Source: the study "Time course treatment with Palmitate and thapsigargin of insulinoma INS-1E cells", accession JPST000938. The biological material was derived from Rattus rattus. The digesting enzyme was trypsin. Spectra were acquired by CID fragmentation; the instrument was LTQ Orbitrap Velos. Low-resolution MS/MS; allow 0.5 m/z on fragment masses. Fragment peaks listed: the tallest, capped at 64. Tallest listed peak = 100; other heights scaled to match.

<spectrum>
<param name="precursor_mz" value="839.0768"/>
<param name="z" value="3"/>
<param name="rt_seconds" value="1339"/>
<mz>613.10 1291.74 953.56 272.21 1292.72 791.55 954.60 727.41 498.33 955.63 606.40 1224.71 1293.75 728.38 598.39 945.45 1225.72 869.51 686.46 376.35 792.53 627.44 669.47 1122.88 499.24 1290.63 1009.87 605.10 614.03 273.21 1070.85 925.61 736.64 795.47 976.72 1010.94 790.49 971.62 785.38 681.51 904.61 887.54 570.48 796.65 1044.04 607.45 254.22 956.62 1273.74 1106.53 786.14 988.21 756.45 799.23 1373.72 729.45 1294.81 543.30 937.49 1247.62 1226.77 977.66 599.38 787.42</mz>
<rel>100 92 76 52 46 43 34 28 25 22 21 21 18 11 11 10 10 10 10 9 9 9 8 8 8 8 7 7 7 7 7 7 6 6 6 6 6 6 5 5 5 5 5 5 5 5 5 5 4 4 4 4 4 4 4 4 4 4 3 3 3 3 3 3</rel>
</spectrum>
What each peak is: y2 +PR at 272.21; y4 +PE at 498.33; y5 +E at 627.44; y6 +E at 756.45; y8 +QS at 971.62; y10 +PR at 1224.71; y10²⁺ at 613.10; b1 +(itraq8)-A at 376.35; b3 +TE at 606.40; b7 at 976.72; b10 +VTD at 1291.74; b15²⁺ at 945.45; b18²⁺ +EPE at 1122.88; y2-H2O at 254.22; y8-H2O at 953.56; y15-H2O²⁺ at 869.51; b10-H2O at 1273.74; y4 13C at 499.24; b3 13C at 607.45; y8-H2O 13C at 954.60; b7 13C at 977.66; y10 13C at 1225.72; b10 13C at 1292.72
Peptide: (itraq8)-ATEPGSEVTDPRQSEEPEPR (confidence 0.90)
Modified residues: an iTRAQ 8-plex tag on the N-terminus
Chemical formula: C97[13C]7H167N30[15N]O41
Precursor error: -2.2 ppm
Share of listed intensity explained: 64%
Cleavages seen: 9 of 19
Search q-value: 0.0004